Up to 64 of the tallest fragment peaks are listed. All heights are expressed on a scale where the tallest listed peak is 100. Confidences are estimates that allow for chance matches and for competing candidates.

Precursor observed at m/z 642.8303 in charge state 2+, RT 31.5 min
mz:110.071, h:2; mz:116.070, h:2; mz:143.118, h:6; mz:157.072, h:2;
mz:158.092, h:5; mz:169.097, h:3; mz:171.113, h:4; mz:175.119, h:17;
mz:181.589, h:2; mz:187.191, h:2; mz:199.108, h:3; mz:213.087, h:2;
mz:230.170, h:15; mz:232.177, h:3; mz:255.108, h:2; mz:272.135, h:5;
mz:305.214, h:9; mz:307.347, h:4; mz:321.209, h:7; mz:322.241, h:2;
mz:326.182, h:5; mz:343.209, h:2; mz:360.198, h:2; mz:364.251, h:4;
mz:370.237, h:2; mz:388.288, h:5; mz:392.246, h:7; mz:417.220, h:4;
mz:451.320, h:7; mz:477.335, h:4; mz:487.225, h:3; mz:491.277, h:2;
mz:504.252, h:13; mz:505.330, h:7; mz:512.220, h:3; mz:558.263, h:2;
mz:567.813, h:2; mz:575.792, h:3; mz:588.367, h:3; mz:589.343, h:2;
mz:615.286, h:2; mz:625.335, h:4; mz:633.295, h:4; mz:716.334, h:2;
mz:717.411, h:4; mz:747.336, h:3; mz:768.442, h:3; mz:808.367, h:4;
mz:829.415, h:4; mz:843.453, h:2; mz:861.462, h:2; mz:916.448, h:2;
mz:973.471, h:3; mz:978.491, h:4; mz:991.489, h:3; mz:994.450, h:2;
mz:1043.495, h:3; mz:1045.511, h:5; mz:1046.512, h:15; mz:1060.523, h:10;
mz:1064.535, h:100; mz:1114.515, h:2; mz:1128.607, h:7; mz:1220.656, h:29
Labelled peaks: {"175.12": "y1", "360.20": "y3", "417.22": "y4", "504.25": "y5", "633.30": "y6", "392.25": "b1", "505.33": "b2", "158.09": "y1-NH3", "272.14": "y2-NH3", "487.23": "y5-NH3", "615.29": "y6-H2O", "716.33": "y7-CH4SO", "829.42": "y8-CH4SO", "588.37": "b3-CH4SO", "717.41": "b4-CH4SO", "861.46": "b6-CH4SO", "978.49": "b7-H2O", "364.25": "a1", "477.34": "a2", "305.21": "tag ion"}
Proposed peptide: [TMTpro]-SLM[Oxidation]ESGANR
Est. probability: 0.99
Modifications: a TMTpro tag on the N-terminus and oxidation on M3
Molecular formula: C45[13C]7H90N14[15N]2O19S
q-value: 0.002
Neutral mass: 1283.646 Da

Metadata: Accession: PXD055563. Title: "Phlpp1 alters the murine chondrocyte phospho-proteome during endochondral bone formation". Biological source: Mus musculus. Conditions of this sample: material: chondrocytes; extract: total protein (unenriched); fraction: 07. Proteolysis: trypsin. The measurements were made on Orbitrap Fusion Lumos.